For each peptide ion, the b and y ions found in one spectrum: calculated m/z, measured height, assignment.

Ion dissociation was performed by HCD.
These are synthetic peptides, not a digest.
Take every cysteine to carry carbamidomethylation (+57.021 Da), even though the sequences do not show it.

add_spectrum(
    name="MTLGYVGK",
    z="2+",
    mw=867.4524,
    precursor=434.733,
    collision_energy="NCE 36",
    Mz=[147.113, 204.134, 233.095, 303.203, 318.689, 346.180, 403.201, 466.266, 523.287, 636.372, 737.419],
    h=[1980, 10000, 1941, 7446, 77, 102, 357, 1621, 5991, 3599, 1871],
    annotation=["y1", "y2", "b2", "y3", "y6++", "b3", "b4", "y4", "y5", "y6", "y7"]
)

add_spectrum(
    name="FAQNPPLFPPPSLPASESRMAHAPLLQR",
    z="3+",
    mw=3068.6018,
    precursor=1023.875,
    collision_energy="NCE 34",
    Mz=[175.119, 219.113, 347.171, 461.214, 558.267, 626.398, 640.356, 768.404, 832.438, 915.472, 981.023, 1029.549, 1078.076, 1151.610, 1208.152, 1256.678, 1279.705, 1305.205],
    h=[1025, 481, 527, 246, 273, 334, 291, 179, 715, 431, 842, 1960, 10000, 1387, 194, 1907, 267, 1534],
    annotation=["y1", "b2", "b3", "b4", "b5", "y5", "y11++", "b7", "y15++", "b8", "y18++", "y19++", "y20++", "y21++", "y22++", "y23++", "y11", "y24++"]
)

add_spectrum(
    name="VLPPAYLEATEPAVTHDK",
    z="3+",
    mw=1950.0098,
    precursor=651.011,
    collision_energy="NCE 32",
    Mz=[147.113, 213.160, 250.627, 262.140, 300.161, 310.213, 384.206, 399.199, 407.265, 500.246, 534.770, 599.315, 670.352, 737.365, 767.405, 821.410, 869.936, 896.447, 926.478, 997.495, 1068.532, 1197.575, 1310.659, 1473.722, 1544.759, 1641.812],
    h=[403, 1985, 64, 485, 105, 93, 7119, 1650, 201, 2021, 78, 1627, 1704, 106, 9175, 891, 10000, 839, 77, 786, 561, 518, 325, 167, 110, 89],
    annotation=["y1", "b2", "y4++", "y2", "y5++", "b3", "y7++", "y3", "b4", "y4", "y10++", "y5", "y6", "y13++", "y7", "y15++", "y16++", "y8", "y17++", "y9", "y10", "y11", "y12", "y13", "y14", "y15"]
)